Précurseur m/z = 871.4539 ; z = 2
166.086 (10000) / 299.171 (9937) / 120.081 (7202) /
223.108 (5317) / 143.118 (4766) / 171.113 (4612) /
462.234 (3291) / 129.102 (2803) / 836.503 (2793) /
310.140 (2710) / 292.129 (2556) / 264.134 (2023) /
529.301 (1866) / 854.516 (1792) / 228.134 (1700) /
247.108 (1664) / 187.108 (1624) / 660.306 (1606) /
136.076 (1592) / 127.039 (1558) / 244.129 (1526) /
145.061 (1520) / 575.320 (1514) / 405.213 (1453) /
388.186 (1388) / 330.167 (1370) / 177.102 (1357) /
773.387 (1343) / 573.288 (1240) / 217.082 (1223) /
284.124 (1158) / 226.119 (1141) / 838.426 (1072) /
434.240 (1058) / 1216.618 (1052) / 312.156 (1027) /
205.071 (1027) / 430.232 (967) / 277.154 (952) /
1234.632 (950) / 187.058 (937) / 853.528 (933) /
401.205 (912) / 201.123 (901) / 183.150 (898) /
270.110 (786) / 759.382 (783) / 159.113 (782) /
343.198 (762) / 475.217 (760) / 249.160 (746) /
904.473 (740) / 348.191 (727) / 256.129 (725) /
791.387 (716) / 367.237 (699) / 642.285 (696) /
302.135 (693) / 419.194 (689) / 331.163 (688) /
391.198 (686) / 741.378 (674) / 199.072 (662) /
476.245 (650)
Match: AVQYLSEIKDSVVSGF
Confidence: near certain, 99%
Error: -0.1 ppm
Matched intensity: 72%
Precursor neutral mass: 1740.893 Da
Specificity: one end was not made by the enzyme
Residues the ladder does not order: A1-V2, S6-E7, K9-S11
Peaks accounted for: 166.086: y1, 299.171: b3, 120.081: imm(F), 223.108: y2, 143.118: a2, 171.113: b2, 462.234: b4, 310.140: y3, 292.129: y3-H2O, 228.134: internal-VQ, 187.108: internal-SV, 136.076: imm(Y), 244.129: internal-KD, 145.061: internal-SG, 575.320: b5, 405.213: internal-QYL, 330.167: internal-LSE, 773.387: b7-H2O, 217.082: internal-SE, 284.124: internal-DSV-H2O, 838.426: y8, 434.240: a4, 1216.618: b11-H2O, 312.156: internal-LSE-H2O, 430.232: internal-KDSV, 277.154: internal-YL, 1234.632: b11, 401.205: internal-DSVV, 201.123: internal-LS, 159.113: internal-SV-CO, 343.198: internal-VVSG, 249.160: internal-YL-CO, 904.473: b8, 791.387: b7, 302.135: internal-DSV, 331.163: internal-KDS, 391.198: y4-H2O, 199.072: internal-SE-H2O

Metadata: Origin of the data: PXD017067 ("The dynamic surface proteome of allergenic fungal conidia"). Live conidia washed in ammonium bicarbonate, shaved with trypsin for 5 min, filtered and dried; secreted proteins purified by C4 SPE and digested. Nano-RSLC C18 reversed-phase, Q Exactive Plus/HF, positive mode, Top10 DDA with HCD. The peptides come from proteins digested with trypsin.